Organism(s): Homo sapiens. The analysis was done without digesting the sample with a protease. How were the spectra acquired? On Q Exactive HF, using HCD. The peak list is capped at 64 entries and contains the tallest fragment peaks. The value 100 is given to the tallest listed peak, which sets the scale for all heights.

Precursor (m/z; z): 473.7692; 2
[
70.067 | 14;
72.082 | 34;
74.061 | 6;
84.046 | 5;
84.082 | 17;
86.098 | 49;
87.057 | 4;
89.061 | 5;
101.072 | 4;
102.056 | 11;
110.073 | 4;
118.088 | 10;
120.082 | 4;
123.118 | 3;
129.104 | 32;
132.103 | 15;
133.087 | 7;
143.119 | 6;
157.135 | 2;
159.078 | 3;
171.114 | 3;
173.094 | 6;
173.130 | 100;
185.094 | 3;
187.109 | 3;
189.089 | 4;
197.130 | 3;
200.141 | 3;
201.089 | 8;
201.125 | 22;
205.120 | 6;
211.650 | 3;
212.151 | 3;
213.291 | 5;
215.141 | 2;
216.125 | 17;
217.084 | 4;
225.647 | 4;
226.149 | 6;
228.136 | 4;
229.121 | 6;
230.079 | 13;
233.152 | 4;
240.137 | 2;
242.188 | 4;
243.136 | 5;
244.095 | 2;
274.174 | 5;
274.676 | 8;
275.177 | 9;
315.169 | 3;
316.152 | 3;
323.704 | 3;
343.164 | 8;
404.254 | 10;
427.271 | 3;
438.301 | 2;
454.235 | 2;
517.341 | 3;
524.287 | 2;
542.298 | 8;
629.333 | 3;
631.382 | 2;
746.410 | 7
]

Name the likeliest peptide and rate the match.
1. SLDNLKASV 0.99

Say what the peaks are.
y1 +V at 118.088, y2 +S at 205.120, y4 +KA at 404.254, y5 +L at 517.341, y6 +N at 631.382, y7 +D at 746.410, b2 +SL at 201.125, b3 +D at 316.152, y2-H2O at 187.109, a2 at 173.130, AS internal at 159.078, KA internal at 200.141, NL internal at 228.136, LD internal at 229.121, DN internal at 230.079, LK internal at 242.188, LDN internal at 343.164, NLKA internal at 427.271, Imm-V at 72.082, Imm-K-NH3 at 84.082, Imm-L/I at 86.098, Imm-N at 87.057